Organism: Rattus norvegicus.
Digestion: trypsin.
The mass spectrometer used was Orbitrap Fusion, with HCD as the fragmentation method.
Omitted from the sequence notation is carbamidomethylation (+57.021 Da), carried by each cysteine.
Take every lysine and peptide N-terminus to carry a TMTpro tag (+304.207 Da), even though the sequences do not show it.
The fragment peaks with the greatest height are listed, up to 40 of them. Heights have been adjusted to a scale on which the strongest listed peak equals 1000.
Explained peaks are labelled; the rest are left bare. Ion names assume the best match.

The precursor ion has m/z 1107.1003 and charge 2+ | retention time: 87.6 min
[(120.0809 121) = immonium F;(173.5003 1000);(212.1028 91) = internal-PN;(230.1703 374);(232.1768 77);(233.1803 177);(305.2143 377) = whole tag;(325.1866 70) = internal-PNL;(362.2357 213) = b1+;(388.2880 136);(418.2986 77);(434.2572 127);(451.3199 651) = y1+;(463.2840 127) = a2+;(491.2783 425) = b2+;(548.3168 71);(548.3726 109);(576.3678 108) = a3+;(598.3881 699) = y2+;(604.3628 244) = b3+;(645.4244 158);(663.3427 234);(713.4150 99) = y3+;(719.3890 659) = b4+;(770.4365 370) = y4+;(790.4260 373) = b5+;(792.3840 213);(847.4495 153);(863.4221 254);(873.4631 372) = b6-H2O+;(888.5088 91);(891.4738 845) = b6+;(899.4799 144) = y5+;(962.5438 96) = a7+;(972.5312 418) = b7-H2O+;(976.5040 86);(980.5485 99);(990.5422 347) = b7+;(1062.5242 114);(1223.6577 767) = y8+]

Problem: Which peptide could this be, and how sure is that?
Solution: GELDATVPNLEGDFK (confident)